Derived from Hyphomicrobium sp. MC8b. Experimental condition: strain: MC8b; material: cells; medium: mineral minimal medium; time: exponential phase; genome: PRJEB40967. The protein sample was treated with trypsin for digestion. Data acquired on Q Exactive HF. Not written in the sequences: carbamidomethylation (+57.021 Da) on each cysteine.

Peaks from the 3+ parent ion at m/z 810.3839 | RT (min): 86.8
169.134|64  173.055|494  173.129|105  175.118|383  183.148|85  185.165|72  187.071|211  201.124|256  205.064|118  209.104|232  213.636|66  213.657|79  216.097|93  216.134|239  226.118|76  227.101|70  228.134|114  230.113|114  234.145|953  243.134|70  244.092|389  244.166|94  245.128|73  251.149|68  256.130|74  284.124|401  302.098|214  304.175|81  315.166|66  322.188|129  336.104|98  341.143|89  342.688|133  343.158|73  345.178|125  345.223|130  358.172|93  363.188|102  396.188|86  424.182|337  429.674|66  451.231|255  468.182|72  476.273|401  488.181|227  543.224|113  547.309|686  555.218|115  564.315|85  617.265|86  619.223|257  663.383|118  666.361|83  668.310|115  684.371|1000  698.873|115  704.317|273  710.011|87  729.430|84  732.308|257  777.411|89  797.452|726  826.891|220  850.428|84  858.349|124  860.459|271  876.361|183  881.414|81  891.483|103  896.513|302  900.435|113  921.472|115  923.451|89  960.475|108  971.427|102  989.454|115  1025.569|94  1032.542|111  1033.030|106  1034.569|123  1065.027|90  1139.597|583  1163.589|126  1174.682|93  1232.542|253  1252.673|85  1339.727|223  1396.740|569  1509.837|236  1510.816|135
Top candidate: DGEPGEGM[Oxidation]MLGSINEVLHALESK 0.55 / DGEPGEGMM[Oxidation]LGSINEVLHALESK 0.45
The site of the modification is ambiguous.
Measured neutral mass: 2428.130 Da
Peak assignments (best match): 173.06 is b2+ | 173.13 is internal-SI-CO | 187.07 is internal-GE | 201.12 is internal-SI | 205.06 is internal-GM[Oxidation] | 209.10 is internal-HA | 216.10 is internal-NE-CO | 216.13 is y2-H2O+ | 227.10 is internal-EP | 228.13 is internal-IN | 234.15 is y2+ | 243.13 is internal-LE | 244.09 is internal-NE | 251.15 is internal-LH | 284.12 is internal-GEP | 302.10 is b3+ | 315.17 is internal-SIN | 322.19 is internal-LHA | 336.10 is internal-GM[Oxidation]M | 341.14 is internal-GEPG | 342.69 is y6++ | 345.18 is y3-H2O+ | 363.19 is y3+ | 451.23 is internal-HALE | 476.27 is y4+ | 488.18 is internal-PGEGM[Oxidation] | 547.31 is y5+ | 619.22 is internal-PGEGM[Oxidation]M | 666.36 is y6-H2O+ | 684.37 is y6+ | 698.87 is y13++ | 797.45 is y7+ | 896.51 is y8+ | 1025.57 is y9+ | 1139.60 is y10+ | 1252.67 is y11+ | 1339.73 is y12+ | 1396.74 is y13+ | 1509.84 is y14+